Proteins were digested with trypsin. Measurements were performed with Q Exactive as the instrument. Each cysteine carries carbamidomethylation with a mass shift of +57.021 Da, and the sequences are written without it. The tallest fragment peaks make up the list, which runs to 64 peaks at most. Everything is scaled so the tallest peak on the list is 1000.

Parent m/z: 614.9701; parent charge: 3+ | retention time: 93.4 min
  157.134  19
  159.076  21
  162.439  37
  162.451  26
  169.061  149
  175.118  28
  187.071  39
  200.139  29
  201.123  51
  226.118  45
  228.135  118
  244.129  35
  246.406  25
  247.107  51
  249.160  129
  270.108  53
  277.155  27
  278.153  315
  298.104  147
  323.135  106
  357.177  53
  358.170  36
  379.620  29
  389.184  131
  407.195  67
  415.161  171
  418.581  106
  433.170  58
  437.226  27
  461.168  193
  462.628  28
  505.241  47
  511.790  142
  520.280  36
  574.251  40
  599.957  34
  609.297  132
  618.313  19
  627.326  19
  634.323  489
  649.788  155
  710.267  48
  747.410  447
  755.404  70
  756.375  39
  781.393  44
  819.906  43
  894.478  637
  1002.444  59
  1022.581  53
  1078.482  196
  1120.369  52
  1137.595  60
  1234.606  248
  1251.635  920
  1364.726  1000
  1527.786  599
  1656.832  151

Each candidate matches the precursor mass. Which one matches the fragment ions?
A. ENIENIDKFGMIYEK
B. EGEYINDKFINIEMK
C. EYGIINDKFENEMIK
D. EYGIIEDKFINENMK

EGEYINDKFINIEMK, candidate B. Count of matched b and y ions: 1 for A, 14 for B, 2 for C and 1 for D.

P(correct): 99%
Peak labels:
278.153  y_2
407.195  y_3
520.280  y_4
634.323  y_5
747.410  y_6
894.478  y_7
1022.581  y_8
511.790  y_8++
1137.595  y_9
1251.635  y_10
1364.726  y_11
1527.786  y_12
1656.832  y_13
187.071  b_2
389.184  y_3-H2O
1234.606  y_10-NH3
819.906  y_13-H2O++
169.061  b_2-H2O
298.104  b_3-H2O
461.168  b_4-H2O
574.251  b_5-H2O
1078.482  b_9-H2O
159.076  a_2
609.297  p-NH3+++
200.139  internal-IN-CO
228.135  internal-IN
244.129  internal-DK
249.160  internal-YI-CO
277.155  internal-YI
357.177  internal-NIE
358.170  internal-NDK
505.241  internal-NDKF